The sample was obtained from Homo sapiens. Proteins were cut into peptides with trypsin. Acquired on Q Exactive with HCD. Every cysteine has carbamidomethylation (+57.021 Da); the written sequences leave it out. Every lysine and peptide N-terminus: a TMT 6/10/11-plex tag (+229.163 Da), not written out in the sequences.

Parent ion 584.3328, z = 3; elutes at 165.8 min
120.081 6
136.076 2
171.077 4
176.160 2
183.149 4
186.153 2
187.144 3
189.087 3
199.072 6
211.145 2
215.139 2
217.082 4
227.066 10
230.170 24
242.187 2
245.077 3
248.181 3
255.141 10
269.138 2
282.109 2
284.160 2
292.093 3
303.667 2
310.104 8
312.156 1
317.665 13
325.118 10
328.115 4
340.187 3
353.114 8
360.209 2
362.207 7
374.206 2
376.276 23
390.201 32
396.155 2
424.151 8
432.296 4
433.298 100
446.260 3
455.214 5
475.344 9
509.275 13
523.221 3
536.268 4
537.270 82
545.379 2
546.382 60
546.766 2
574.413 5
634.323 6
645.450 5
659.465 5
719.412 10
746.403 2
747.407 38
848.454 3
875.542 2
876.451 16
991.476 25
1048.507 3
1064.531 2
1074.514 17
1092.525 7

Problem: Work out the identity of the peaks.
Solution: 376.28 is y_1 +K; 433.30 is y_2 +G; 546.38 is y_3 +L; 659.47 is y_4 +L; 875.54 is y_6 +DT; 390.20 is b_1 +C; 537.27 is b_2 +F; 634.32 is b_3 +P; 747.41 is b_4 +L; 876.45 is b_5 +E; 991.48 is b_6 +D; 1092.53 is b_7 +T; 1074.51 is b_7-H2O; 362.21 is a_1; 509.28 is a_2; 719.41 is a_4; 848.45 is a_5; 1064.53 is a_7; 183.15 is int. PL-CO; 187.14 is int. TL-CO; 189.09 is int. DT-CO; 199.07 is int. DT-H2O; 211.15 is int. PL; 215.14 is int. TL; 217.08 is int. DT; 227.07 is int. ED-H2O; 245.08 is int. ED; 340.19 is int. PLE; 455.21 is int. PLED; 120.08 is immonium F; 230.17 is cleaved tag

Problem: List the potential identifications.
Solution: CFPLEDTLLGK
Assignment confidence: 99%